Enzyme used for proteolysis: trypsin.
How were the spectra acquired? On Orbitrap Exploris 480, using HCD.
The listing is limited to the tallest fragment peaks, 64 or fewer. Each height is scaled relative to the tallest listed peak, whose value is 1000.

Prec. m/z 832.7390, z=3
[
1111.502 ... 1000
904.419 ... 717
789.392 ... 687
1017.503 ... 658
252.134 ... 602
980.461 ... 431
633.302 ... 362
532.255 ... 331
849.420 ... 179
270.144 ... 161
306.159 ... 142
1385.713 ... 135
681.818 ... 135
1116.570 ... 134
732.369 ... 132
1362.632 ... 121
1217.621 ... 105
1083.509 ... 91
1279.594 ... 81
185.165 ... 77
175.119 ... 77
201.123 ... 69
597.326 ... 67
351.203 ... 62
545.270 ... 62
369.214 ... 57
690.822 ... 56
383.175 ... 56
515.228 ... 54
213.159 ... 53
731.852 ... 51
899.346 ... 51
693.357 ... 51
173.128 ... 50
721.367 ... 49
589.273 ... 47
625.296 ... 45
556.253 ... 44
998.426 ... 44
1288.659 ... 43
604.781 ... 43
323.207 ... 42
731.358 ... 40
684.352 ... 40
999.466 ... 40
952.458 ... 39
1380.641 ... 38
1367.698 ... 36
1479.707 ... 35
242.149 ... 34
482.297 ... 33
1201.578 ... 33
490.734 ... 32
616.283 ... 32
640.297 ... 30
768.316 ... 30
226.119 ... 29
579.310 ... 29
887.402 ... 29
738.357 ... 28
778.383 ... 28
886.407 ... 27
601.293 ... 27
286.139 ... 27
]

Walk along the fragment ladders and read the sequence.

The precursor at m/z 832.7390, charge 3+, has a neutral mass of 2495.195 Da.

The y-ion series, read from the C-terminus, with a start of 19.018 (water plus a proton):
y1 175.119: +156.101 = R
y2 306.159: +131.040 = M
y4 532.255: +226.096 = a gap, perhaps E + P
y5 633.302: +101.047 = T
y6 732.369: +99.067 = V
y7 789.392: +57.023 = G
y8 904.419: +115.027 = D
y9 1017.503: +113.084 = L/I
y10 1116.570: +99.067 = V
y11 1217.621: +101.051 = T
y12 1288.659: +71.038 = A
y13 1385.713: +97.054 = P
Going from the last y ion to the whole peptide (MH+): 1110.49 = a gap (residues unknown)

The b series is read from the N-terminus and starts from a proton (1.007):
b2 213.159: +212.152 = a gap, perhaps L/I + V
b? 721.367: +508.208 = a gap (residues unknown)
b? 778.383: +57.016 = G
b? 849.420: +71.037 = A
b? 980.461: +131.041 = M
b? 1111.502: +131.041 = M
b? 1279.594: +168.092 = a gap, perhaps A + P
b? 1380.641: +101.047 = T
b? 1479.707: +99.066 = V

Sequence with mass gaps: <212.152><508.208>GAMMPATVLDGVT<226.096>MR. L is written for L/I.

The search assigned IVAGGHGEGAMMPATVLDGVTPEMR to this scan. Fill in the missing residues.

- IV: calculated 212.152, observed 212.152
- AGGHGE: calculated 508.203, observed 508.208
- PE: calculated 226.095, observed 226.096
Calculated mass 2495.197 Da; observed 2495.195 Da.

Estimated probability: 99%
Peaks accounted for:
internal TV-CO: 173.13
y1: 175.12
a2: 185.17
internal TV: 201.12
b2: 213.16
internal PAT-H2O: 252.13
internal PAT: 270.14
internal LDG: 286.14
y2: 306.16
b4-H2O: 323.21
internal PATV: 369.21
internal PATVL: 482.30
b11²⁺: 490.73
y4-NH3: 515.23
y4: 532.26
b12²⁺: 556.25
internal PATVLD: 597.33
b13²⁺: 604.78
y5: 633.30
b14²⁺: 640.30
b15-H2O²⁺: 681.82
y13-H2O²⁺: 684.35
b15²⁺: 690.82
y13²⁺: 693.36
b8: 721.37
b16-H2O²⁺: 731.36
y6: 732.37
b9: 778.38
y7: 789.39
b10: 849.42
y8-H2O: 886.41
y8: 904.42
b11: 980.46
y9: 1017.50
a12: 1083.51
b12: 1111.50
y10: 1116.57
y11: 1217.62
b14: 1279.59
y12: 1288.66
b15-H2O: 1362.63
y13-H2O: 1367.70
b15: 1380.64
y13: 1385.71
b16: 1479.71